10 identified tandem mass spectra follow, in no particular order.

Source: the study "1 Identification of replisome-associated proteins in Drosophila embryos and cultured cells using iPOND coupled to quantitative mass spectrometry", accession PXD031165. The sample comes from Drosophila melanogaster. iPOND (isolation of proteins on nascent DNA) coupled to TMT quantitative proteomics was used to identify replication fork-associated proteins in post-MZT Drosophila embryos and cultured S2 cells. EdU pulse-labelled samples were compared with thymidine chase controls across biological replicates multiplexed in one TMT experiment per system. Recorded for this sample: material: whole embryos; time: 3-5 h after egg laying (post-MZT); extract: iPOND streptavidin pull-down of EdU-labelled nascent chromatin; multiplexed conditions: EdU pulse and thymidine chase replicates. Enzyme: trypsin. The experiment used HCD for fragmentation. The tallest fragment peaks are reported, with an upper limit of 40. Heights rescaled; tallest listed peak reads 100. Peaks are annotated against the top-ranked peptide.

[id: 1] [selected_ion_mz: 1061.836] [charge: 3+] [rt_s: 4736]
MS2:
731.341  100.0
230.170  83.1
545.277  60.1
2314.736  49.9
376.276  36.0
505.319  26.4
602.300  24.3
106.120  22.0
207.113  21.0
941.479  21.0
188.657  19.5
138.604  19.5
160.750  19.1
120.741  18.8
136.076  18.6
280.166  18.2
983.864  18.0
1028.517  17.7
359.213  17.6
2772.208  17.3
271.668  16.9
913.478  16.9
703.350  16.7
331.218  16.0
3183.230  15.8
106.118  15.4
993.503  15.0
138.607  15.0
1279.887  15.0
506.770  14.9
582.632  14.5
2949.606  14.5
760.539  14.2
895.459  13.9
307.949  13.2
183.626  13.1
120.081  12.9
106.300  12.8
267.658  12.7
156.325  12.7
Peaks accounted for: y1 = 376.276, y2 = 505.319, y6 = 895.459, b1 = 359.213, b3 = 545.277, b4 = 602.300, b5 = 731.341, b7 = 941.479, b8 = 1028.517, a1 = 331.218, a5 = 703.350, a7 = 913.478, F immonium = 120.081, Y immonium = 136.076, tag ion = 230.170
Proposed sequence: [TMT6plex]-EADGEPLSM[Oxidation]GSSYADSLSFVSSSEEK[TMT6plex] [high]
Modifications: a TMT 6/10/11-plex tag on the N-terminus, oxidation on M9 and a TMT 6/10/11-plex tag on K26 | Elemental formula: C129[13C]8H213N29[15N]2O53S

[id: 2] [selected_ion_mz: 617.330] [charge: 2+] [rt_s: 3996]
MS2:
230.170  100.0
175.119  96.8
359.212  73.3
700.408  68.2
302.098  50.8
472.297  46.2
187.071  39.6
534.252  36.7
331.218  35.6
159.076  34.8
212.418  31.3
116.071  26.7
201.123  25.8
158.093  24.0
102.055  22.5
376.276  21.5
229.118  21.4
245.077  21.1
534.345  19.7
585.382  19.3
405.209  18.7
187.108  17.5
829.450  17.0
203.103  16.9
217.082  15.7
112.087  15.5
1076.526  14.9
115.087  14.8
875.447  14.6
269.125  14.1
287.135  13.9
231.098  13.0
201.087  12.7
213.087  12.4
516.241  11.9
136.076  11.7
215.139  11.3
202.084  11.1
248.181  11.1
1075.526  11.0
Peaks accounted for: y1 = 175.119, y3 = 405.209, y4 = 534.252, y7 = 875.447, b1 = 359.212, b2 = 472.297, b3 = 585.382, b4 = 700.408, b5 = 829.450, y1-NH3 = 158.093, y2-NH3 = 287.135, y4-H2O = 516.241, a1 = 331.218, int LD-CO = 201.123, int ET-CO = 203.103, int ET-H2O = 213.087, int DE-CO = 217.082, int LD = 229.118, int ET = 231.098, int DE = 245.077, E immonium = 102.055, R-NH3 immonium = 112.087, tag ion = 230.170
Proposed sequence: [TMT6plex]-EILDETER [very high]
Modifications: a TMT 6/10/11-plex tag on the N-terminus | Elemental formula: C49[13C]4H89N12[15N]O20

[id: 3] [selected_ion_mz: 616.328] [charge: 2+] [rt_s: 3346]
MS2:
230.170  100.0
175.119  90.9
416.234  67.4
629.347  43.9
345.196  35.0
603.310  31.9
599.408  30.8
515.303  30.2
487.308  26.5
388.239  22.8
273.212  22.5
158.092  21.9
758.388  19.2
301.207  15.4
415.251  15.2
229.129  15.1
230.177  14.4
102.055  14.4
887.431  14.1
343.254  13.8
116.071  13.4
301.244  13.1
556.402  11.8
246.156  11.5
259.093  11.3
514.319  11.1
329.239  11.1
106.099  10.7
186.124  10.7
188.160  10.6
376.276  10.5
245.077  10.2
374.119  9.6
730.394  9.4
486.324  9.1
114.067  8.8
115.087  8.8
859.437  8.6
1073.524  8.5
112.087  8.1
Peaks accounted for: y1 = 175.119, y2 = 246.156, y5 = 603.310, b1 = 301.207, b2 = 415.251, b3 = 514.319, b4 = 629.347, b5 = 758.388, b6 = 887.431, y1-NH3 = 158.092, y2-NH3 = 229.129, a1 = 273.212, a3 = 486.324, a5 = 730.394, a6 = 859.437, int DEE = 374.119, E immonium = 102.055, R-NH3 immonium = 112.087, tag ion = 230.170
Proposed sequence: [TMT6plex]-ANVDEEVAR [very high]
Modifications: a TMT 6/10/11-plex tag on the N-terminus | Elemental formula: C48[13C]4H87N14[15N]O19

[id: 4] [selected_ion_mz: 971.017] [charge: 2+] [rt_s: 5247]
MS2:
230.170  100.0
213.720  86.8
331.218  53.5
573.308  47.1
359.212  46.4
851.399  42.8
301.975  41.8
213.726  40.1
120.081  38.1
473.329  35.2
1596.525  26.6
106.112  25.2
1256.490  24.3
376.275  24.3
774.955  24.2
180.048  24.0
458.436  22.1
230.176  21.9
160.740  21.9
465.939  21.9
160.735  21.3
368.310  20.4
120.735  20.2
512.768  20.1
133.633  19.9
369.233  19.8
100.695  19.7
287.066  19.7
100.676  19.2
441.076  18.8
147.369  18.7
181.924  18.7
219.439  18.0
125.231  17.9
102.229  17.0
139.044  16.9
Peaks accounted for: y1 = 376.275, y2 = 473.329, b1 = 359.212, b3 = 573.308, b5 = 851.399, a1 = 331.218, F immonium = 120.081, tag ion = 230.170
Proposed sequence: [TMT6plex]-EVDYDFIEDLPK[TMT6plex] [high]
Modifications: a TMT 6/10/11-plex tag on the N-terminus and a TMT 6/10/11-plex tag on K12 | Elemental formula: C84[13C]8H139N15[15N]2O28

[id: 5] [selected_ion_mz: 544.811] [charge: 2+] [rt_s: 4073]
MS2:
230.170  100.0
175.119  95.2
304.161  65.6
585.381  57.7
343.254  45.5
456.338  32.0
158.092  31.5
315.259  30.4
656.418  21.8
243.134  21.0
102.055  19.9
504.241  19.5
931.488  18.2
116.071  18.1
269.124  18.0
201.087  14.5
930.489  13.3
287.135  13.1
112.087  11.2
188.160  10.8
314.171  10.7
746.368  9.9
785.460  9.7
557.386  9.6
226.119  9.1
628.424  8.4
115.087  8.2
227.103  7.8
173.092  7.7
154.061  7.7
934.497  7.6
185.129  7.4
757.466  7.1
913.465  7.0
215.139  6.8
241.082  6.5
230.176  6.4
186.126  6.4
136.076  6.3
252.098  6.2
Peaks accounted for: y1 = 175.119, y2 = 304.161, y4 = 504.241, y6 = 746.368, b1 = 343.254, b2 = 456.338, b3 = 585.381, b4 = 656.418, b5 = 785.460, y1-NH3 = 158.092, y2-NH3 = 287.135, a1 = 315.259, a3 = 557.386, a4 = 628.424, a5 = 757.466, int EA-CO = 173.092, int EA = 201.087, int LE-CO = 215.139, int LE = 243.134, int LEA = 314.171, E immonium = 102.055, R-NH3 immonium = 112.087, tag ion = 230.170
Proposed sequence: [TMT6plex]-LLEAEER [very high]
Modifications: a TMT 6/10/11-plex tag on the N-terminus | Elemental formula: C44[13C]4H82N11[15N]O16

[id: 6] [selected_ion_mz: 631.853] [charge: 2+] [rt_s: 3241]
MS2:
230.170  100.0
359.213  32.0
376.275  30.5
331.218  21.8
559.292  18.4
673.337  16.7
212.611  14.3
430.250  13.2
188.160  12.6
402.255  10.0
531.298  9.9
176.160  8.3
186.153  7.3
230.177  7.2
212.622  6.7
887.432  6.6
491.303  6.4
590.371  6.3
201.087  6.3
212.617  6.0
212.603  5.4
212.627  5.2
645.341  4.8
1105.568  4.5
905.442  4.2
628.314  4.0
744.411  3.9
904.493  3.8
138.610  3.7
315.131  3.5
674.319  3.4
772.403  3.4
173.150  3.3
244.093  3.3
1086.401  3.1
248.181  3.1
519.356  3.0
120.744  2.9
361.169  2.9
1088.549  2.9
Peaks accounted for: y1 = 376.275, y2 = 491.303, y3 = 590.371, y6 = 904.493, b1 = 359.213, b2 = 430.250, b3 = 559.292, b4 = 673.337, b5 = 772.403, b6 = 887.432, a1 = 331.218, a2 = 402.255, a3 = 531.298, a4 = 645.341, a5 = 744.411, int AE = 201.087, int EN = 244.093, int AEN = 315.131, tag ion = 230.170
Proposed sequence: [TMT6plex]-EAENVDK[TMT6plex] [very high]
Modifications: a TMT 6/10/11-plex tag on the N-terminus and a TMT 6/10/11-plex tag on K7 | Elemental formula: C48[13C]8H93N11[15N]2O19

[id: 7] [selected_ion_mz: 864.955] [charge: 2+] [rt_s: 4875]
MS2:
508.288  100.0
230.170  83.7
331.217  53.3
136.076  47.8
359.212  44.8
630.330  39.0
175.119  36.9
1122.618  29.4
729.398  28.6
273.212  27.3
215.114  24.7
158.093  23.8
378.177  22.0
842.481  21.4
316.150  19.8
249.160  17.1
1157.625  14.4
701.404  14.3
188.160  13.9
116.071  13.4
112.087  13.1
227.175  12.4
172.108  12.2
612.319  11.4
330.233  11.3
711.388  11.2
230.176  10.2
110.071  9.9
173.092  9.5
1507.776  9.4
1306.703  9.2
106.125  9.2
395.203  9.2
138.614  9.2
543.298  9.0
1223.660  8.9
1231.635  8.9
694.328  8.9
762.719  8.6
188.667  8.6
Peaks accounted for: y1 = 175.119, y3 = 395.203, y4 = 508.288, y10 = 1122.618, y11 = 1223.660, b1 = 359.212, b4 = 694.328, y1-NH3 = 158.093, y2-NH3 = 215.114, y3-NH3 = 378.177, y12-CH4SO = 1306.703, b3-CH4SO = 543.298, b4-CH4SO = 630.330, b5-CH4SO = 729.398, b6-CH4SO = 842.481, b9-CH4SO = 1157.625, a1 = 331.217, int LI = 227.175, int ISD = 316.150, R-NH3 immonium = 112.087, Y immonium = 136.076, tag ion = 230.170
Proposed sequence: [TMT6plex]-EM[Oxidation]TSVLISDLYGR [very high]
Modifications: a TMT 6/10/11-plex tag on the N-terminus and oxidation on M2 | Elemental formula: C72[13C]4H126N17[15N]O25S

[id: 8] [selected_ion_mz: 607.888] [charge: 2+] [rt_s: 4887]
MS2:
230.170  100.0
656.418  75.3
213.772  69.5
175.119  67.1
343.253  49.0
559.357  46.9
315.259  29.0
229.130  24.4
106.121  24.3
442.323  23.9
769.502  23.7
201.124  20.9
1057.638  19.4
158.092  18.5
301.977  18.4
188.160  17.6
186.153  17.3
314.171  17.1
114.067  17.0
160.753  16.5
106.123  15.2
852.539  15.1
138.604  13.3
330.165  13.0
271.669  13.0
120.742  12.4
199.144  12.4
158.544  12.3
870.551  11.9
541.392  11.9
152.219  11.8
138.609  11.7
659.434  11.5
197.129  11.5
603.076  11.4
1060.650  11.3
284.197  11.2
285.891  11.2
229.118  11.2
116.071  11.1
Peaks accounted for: y1 = 175.119, y5 = 559.357, b1 = 343.253, b2 = 442.323, b3 = 541.392, b4 = 656.418, b5 = 769.502, b6 = 870.551, y1-NH3 = 158.092, y2-NH3 = 229.130, y5-NH3++ = 271.669, b6-H2O = 852.539, a1 = 315.259, int VV = 199.144, int TV = 201.124, int DL = 229.118, int VVD = 314.171, int DLT = 330.165, tag ion = 230.170
Proposed sequence: [TMT6plex]-LVVDLTVAR [very high]
Modifications: a TMT 6/10/11-plex tag on the N-terminus | Elemental formula: C52[13C]4H100N13[15N]O15

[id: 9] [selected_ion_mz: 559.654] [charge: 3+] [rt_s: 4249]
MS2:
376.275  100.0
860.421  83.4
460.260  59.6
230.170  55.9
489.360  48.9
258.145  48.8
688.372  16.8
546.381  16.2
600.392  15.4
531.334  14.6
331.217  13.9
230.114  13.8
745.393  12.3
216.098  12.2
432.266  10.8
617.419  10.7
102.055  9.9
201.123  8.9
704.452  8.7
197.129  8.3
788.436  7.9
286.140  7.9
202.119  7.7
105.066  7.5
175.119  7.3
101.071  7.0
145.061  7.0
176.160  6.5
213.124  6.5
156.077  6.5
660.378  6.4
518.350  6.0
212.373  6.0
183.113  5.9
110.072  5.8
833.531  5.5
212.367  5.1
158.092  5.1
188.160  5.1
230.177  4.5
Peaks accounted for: y1 = 376.275, y2 = 489.360, y3 = 617.419, y4 = 704.452, b1 = 331.217, b2 = 460.260, b4 = 688.372, b5 = 745.393, b6 = 860.421, y3-NH3 = 600.392, a2 = 432.266, a3 = 531.334, a4 = 660.378, int LS-H2O = 183.113, int LS = 201.123, int SQ = 216.098, int VEG = 286.140, Q immonium = 101.071, E immonium = 102.055, tag ion = 230.170
Proposed sequence: [TMT6plex]-TEVEGDLSQIK[TMT6plex] [very high]
Modifications: a TMT 6/10/11-plex tag on the N-terminus and a TMT 6/10/11-plex tag on K11 | Elemental formula: C67[13C]8H127N15[15N]2O25

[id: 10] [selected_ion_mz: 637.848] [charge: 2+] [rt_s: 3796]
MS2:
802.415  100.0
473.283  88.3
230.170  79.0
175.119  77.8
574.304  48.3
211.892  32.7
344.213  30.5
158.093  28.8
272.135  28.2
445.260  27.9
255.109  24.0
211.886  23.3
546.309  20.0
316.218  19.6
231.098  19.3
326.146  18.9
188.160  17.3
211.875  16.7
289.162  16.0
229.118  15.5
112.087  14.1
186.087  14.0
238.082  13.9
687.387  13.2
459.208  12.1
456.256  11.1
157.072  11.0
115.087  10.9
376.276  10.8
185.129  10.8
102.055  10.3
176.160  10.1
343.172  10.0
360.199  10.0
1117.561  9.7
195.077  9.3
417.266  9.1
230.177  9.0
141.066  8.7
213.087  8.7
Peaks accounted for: y1 = 175.119, y2 = 289.162, y3 = 360.199, y4 = 473.283, b1 = 344.213, b2 = 445.260, b3 = 574.304, b4 = 687.387, b5 = 802.415, y1-NH3 = 158.093, y2-NH3 = 272.135, y3-NH3 = 343.172, y4-NH3 = 456.256, a1 = 316.218, a2 = 417.266, a3 = 546.309, int LA = 185.129, int AN = 186.087, int TE-H2O = 213.087, int LD = 229.118, int TE = 231.098, int TELD = 459.208, E immonium = 102.055, R-NH3 immonium = 112.087, tag ion = 230.170
Proposed sequence: [TMT6plex]-NTELDLANR [very high]
Modifications: a TMT 6/10/11-plex tag on the N-terminus | Elemental formula: C50[13C]4H92N15[15N]O19